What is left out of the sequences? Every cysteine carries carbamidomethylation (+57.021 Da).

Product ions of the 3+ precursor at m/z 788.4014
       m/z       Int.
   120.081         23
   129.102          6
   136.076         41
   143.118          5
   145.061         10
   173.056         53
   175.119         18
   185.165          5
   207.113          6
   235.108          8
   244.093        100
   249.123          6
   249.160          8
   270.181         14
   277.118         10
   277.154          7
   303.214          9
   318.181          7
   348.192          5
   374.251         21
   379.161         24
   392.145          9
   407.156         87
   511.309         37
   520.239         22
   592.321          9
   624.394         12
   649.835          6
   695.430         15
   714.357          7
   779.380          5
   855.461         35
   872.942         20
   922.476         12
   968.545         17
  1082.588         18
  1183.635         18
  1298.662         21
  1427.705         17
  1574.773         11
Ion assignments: 175.12 = y1 +R, 303.21 = y2 +K, 374.25 = y3 +A, 511.31 = y4 +H, 624.39 = y5 +I, 695.43 = y6 +A, 855.46 = y7 +C, 968.55 = y8 +L, 1082.59 = y9 +N, 1183.64 = y10 +T, 592.32 = y10(2+), 1298.66 = y11 +D, 649.84 = y11(2+), 1427.71 = y12 +E, 714.36 = y12(2+), 1574.77 = y13 +F, 872.94 = y15(2+) +GL, 922.48 = y16(2+) +V, 173.06 = b1 +[Carbamyl]-E, 244.09 = b2 +A, 407.16 = b3 +Y, 520.24 = b4 +L, 779.38 = y13-17(2+), 145.06 = a1, 379.16 = a3, 207.11 = internal AY-28, 235.11 = internal AY, 249.12 = internal FE-28, 249.16 = internal YL-28, 270.18 = internal LVG, 277.12 = internal FE, 277.15 = internal YL, 318.18 = internal GLF, 348.19 = internal AYL, 392.15 = internal FED, 120.08 = imm F, 136.08 = imm Y
Possible identities:
  [Carbamyl]-EAYLVGLFEDTNLCAIHAKR: almost certain
Elemental formula: C104H163N29O32S | Matched intensity: 98% | Bond coverage: 18 of 19 | Precursor neutral mass: 2362.182 Da | Residues the ladder does not order: G6-L7

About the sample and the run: Sample species: Homo sapiens. Sample details: clinical group: histologically normal; time: adult; material: natural killer cells; extract: basic reversed-phase peptide fractionation; method: basic reversed-phase fractionation, LTQ Orbitrap Elite; fraction: 22. Note that fragmentation was by HCD.